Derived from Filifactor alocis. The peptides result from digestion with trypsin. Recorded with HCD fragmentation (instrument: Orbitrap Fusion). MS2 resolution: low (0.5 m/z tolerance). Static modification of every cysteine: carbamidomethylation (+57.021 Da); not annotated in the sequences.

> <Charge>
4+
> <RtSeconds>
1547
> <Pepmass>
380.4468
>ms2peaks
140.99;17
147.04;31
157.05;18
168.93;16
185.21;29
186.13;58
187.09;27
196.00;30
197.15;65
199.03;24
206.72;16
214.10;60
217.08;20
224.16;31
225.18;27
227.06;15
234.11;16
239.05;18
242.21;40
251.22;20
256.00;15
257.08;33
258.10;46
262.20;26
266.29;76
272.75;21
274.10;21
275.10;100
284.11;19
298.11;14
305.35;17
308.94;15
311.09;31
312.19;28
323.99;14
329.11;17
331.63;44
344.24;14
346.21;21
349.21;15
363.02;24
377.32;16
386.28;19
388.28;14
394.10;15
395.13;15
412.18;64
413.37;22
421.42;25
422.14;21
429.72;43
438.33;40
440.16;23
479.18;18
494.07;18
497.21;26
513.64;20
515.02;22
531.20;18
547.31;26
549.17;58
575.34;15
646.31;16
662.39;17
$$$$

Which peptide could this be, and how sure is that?
QLSEGENVLHHQK
Estimated confidence: near certain, 99%

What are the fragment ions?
{"y1": 147.04, "a2": 214.10, "b2": 242.21, "y2-H2O": 257.08, "y2": 275.10, "b3-H2O": 311.09, "b3": 329.11, "y5(2+)": 331.63, "y3-NH3": 395.13, "y3": 412.18, "y3+i": 413.37, "y7(2+)": 438.33, "b4-H2O": 440.16, "b5-H2O": 497.21, "y9(2+) or y4-H2O": 531.20, "y4": 549.17, "y5": 662.39}

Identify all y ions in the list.
y1, y2, y3, y4, y5 and y7.